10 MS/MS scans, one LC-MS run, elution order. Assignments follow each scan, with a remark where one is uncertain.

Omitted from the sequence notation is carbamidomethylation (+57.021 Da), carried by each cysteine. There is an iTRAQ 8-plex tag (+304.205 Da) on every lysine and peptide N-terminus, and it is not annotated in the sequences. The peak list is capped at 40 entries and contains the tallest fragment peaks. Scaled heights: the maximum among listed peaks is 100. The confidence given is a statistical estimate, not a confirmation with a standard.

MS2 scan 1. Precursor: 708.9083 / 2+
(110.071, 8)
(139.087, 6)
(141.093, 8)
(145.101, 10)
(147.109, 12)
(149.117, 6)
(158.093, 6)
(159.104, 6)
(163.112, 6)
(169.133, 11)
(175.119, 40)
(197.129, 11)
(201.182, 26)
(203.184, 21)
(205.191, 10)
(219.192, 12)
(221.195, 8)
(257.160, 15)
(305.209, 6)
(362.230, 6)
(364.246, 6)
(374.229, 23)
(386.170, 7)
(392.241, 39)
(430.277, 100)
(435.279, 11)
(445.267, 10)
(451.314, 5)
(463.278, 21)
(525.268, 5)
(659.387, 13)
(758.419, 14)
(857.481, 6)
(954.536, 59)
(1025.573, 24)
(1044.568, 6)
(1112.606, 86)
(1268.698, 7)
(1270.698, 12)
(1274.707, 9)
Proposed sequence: SAPVVNDGVVR, confident, 98%
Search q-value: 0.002
Marked peaks:
- y(1) +R, 175.119
- y(4) +GVV, 430.277
- y(7) +VND, 758.419
- y(8) +V, 857.481
- y(9) +P, 954.536
- y(10) +A, 1025.573
- b(1) +S, 392.241
- b(2) +A, 463.278
- b(8), 1044.568
- y(1)-NH3, 158.093
- y(2)-NH3, 257.160
- b(2)-H2O, 445.267
- a(1), 364.246
- a(2), 435.279
- int. PV-CO, 169.133
- int. PV, 197.129
- int. VNDG, 386.170
- int. PVVND, 525.268

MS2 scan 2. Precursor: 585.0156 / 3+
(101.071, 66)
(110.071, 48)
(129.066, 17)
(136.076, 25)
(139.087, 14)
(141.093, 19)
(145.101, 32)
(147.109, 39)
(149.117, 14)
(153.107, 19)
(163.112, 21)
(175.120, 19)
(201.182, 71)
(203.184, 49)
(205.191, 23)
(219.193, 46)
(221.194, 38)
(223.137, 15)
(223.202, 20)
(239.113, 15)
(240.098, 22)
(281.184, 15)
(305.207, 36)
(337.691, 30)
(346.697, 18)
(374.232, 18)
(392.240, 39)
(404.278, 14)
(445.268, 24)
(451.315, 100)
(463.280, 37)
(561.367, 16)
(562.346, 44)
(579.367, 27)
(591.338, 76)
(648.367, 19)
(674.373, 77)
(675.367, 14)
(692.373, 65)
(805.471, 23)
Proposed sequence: SAQTIQQLQK, fairly confident, 95%
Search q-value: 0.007
Marked peaks:
- y(1) +K, 451.315
- y(2) +Q, 579.367
- b(1) +S, 392.240
- b(2) +A, 463.280
- b(3) +Q, 591.338
- b(4) +T, 692.373
- b(5) +I, 805.471
- y(2)-NH3, 562.346
- b(2)-H2O, 445.268
- b(4)-H2O, 674.373
- b(4)-NH3, 675.367
- Q immonium, 101.071

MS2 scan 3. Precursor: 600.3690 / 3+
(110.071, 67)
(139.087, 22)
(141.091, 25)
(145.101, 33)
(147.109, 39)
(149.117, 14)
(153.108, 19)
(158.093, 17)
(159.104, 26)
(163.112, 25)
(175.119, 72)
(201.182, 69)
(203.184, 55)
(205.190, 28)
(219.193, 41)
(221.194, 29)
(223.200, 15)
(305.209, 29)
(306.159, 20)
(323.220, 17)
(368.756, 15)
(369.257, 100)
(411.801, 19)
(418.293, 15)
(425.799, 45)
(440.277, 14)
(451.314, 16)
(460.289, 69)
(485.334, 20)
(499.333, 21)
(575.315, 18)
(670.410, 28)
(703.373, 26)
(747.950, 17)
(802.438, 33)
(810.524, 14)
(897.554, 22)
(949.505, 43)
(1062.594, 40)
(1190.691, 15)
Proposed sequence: KLFVQDLATR, tentative, 60%; KLFVQDLTAR, doubtful, 35%
The evidence is split between these peptides.
Marked peaks (best match):
- y(1) +R, 175.119
- y(4) +LAT, 460.289
- y(5) +D, 575.315
- y(6) +Q, 703.373
- y(7) +V, 802.438
- y(8) +F, 949.505
- y(9) +L, 1062.594
- b(1)++ +K, 369.257
- b(2)++ +L, 425.799
- b(3)++ +F, 499.333
- b(6)++ +VQD, 670.410
- y(1)-NH3, 158.093
- whole tag, 305.209

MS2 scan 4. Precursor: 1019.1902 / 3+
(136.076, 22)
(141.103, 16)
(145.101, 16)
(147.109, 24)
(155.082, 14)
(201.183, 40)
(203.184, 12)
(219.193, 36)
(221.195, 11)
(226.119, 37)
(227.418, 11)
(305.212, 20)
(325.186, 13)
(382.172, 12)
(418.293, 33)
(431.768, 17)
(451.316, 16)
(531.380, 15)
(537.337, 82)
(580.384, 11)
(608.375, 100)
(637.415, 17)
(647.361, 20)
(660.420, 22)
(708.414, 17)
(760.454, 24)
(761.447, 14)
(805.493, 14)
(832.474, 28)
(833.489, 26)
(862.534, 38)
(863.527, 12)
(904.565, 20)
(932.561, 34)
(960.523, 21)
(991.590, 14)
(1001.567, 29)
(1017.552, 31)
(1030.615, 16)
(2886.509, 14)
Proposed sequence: LLEGDQGPNTGGMGAYCPAPQVSK, fairly confident, 90%
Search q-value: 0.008
Marked peaks:
- y(1) +K, 451.316
- y(3) +VS, 637.415
- y(5) +PQ, 862.534
- y(5)++, 431.768
- y(7) +PA, 1030.615
- b(1) +L, 418.293
- b(2) +L, 531.380
- b(3) +E, 660.420
- b(5) +GD, 832.474
- b(6) +Q, 960.523
- b(7) +G, 1017.552
- int. PQV, 325.186
- Y immonium, 136.076
- whole tag, 305.212

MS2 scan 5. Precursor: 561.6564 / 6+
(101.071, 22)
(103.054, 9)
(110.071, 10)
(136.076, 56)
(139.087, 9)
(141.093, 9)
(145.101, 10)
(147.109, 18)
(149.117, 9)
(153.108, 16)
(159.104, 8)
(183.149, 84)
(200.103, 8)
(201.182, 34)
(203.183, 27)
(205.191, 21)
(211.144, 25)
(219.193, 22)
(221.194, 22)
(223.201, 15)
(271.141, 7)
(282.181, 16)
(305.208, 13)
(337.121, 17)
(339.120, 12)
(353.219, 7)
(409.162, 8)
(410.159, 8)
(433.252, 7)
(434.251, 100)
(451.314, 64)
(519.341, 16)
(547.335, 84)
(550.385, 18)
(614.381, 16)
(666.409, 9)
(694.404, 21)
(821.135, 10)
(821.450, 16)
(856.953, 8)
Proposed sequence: ELFPIAAQVDKEHRFPEAQVK, fairly confident, 85%
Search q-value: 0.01
Marked peaks:
- y(1) +K, 451.314
- y(2) +V, 550.385
- y(16)+++, 821.135
- b(1) +E, 434.251
- b(2) +L, 547.335
- b(3) +F, 694.404
- a(2), 519.341
- a(3), 666.409
- int. AAQ, 271.141
- int. PIA, 282.181
- int. PIAA, 353.219
- Q immonium, 101.071
- H immonium, 110.071

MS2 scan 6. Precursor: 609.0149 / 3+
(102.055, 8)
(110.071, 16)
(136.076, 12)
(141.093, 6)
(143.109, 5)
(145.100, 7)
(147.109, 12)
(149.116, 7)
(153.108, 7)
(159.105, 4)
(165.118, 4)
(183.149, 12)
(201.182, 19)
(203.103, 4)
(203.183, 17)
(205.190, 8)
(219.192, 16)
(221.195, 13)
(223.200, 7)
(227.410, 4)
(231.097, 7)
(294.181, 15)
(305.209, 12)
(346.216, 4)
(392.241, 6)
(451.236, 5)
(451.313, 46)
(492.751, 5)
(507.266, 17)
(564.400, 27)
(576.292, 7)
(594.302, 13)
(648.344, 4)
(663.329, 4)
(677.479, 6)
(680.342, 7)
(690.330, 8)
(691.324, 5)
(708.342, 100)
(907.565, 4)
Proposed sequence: SDSNPLTEILK, fairly confident, 90%
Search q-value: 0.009
Marked peaks:
- y(1) +K, 451.313
- y(2) +L, 564.400
- y(3) +I, 677.479
- y(5) +TE, 907.565
- b(1) +S, 392.241
- b(2) +D, 507.266
- b(3) +S, 594.302
- b(4) +N, 708.342
- b(3)-H2O, 576.292
- b(4)-H2O, 690.330
- a(4), 680.342
- int. TE-CO, 203.103
- int. TE, 231.097
- E immonium, 102.055
- whole tag, 305.209

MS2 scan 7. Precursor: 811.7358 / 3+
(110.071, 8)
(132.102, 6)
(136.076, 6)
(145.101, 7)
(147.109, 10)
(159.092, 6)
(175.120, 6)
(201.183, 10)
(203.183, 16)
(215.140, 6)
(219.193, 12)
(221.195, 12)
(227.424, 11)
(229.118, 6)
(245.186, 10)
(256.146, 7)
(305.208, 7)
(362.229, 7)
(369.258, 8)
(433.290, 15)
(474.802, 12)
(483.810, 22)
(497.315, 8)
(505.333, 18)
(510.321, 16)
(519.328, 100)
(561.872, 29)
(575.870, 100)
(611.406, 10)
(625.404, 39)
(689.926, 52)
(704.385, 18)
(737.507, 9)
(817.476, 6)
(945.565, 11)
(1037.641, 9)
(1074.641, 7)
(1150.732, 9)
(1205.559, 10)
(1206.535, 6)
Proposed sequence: GLNDLQPWPDQMAIACGSR, tentative, 45%
Marked peaks:
- y(1) +R, 175.120
- y(11), 1205.559
- b(1) +G, 362.229
- b(4) +LND, 704.385
- b(5) +L, 817.476
- W immonium, 159.092

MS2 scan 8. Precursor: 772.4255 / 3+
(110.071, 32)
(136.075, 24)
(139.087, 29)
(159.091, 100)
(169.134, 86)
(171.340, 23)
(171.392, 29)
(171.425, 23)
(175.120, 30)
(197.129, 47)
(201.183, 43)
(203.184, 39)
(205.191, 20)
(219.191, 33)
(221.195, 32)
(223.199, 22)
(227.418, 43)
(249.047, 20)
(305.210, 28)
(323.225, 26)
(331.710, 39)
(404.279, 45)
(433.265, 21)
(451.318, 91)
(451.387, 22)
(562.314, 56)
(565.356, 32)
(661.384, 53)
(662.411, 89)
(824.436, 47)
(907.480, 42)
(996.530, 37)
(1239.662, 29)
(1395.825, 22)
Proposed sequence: QEVYTAWPVAGFPGGK, fairly confident, 95%
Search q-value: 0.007
Marked peaks:
- y(1) +K, 451.318
- y(3) +GG, 565.356
- y(4) +P, 662.411
- y(4)++, 331.710
- b(1) +Q, 433.265
- b(2) +E, 562.314
- b(3) +V, 661.384
- b(4) +Y, 824.436
- b(6) +TA, 996.530
- b(5)-H2O, 907.480
- int. PV-CO, 169.134
- int. PV, 197.129
- Y immonium, 136.075
- W immonium, 159.091
- whole tag, 305.210

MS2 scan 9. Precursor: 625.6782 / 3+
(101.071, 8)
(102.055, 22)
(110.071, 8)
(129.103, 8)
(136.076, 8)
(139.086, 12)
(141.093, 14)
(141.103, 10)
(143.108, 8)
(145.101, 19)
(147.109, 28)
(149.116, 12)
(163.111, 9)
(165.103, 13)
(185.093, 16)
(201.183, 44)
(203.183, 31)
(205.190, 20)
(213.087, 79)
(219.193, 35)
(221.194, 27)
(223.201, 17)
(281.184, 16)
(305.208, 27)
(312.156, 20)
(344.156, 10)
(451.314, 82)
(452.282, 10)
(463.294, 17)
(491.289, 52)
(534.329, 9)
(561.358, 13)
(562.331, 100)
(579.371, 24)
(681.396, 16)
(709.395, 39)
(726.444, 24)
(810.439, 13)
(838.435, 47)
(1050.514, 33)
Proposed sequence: WAFEPDVFQK, confident, 99%
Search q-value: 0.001
Marked peaks:
- y(1) +K, 451.314
- y(2) +Q, 579.371
- y(3) +F, 726.444
- b(1) +W, 491.289
- b(2) +A, 562.331
- b(3) +F, 709.395
- b(4) +E, 838.435
- b(6) +PD, 1050.514
- a(1), 463.294
- a(2), 534.329
- a(3), 681.396
- a(4), 810.439
- int. PD-CO, 185.093
- int. PD, 213.087
- int. PDV, 312.156
- Q immonium, 101.071
- E immonium, 102.055
- whole tag, 305.208

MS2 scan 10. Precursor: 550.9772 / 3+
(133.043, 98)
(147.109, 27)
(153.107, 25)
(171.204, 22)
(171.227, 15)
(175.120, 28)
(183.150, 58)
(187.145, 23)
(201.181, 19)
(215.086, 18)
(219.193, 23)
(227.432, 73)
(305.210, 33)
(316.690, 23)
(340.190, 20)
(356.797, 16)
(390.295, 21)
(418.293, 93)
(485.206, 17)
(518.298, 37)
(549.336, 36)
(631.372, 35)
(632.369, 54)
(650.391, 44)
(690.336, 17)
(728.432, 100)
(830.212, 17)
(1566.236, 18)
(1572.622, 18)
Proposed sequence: IMTLCPIETLR, confident, 98%
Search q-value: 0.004
Marked peaks:
- y(1) +R, 175.120
- y(4) +ETL, 518.298
- y(5) +I, 631.372
- y(6) +P, 728.432
- b(1) +I, 418.293
- b(2) +M, 549.336
- b(3) +T, 650.391
- b(3)-H2O, 632.369
- a(1), 390.295
- int. PIE, 340.190
- C(cam) immonium, 133.043

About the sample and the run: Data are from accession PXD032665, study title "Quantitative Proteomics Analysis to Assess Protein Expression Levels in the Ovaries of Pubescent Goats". Taxon: Capra hircus. The study compares ovarian protein abundance between prepubertal and pubertal goats of an indigenous breed to find proteins linked to puberty onset. Left ovaries from three prepubertal and three pubertal goats were labelled with iTRAQ, pooled and analysed together by LC-MS/MS. Conditions of this sample: strain: Anhui white goat; material: ovary; itraq mix: prepubertal and pubertal ovaries. Proteins were digested with trypsin. The data come from Q Exactive HF.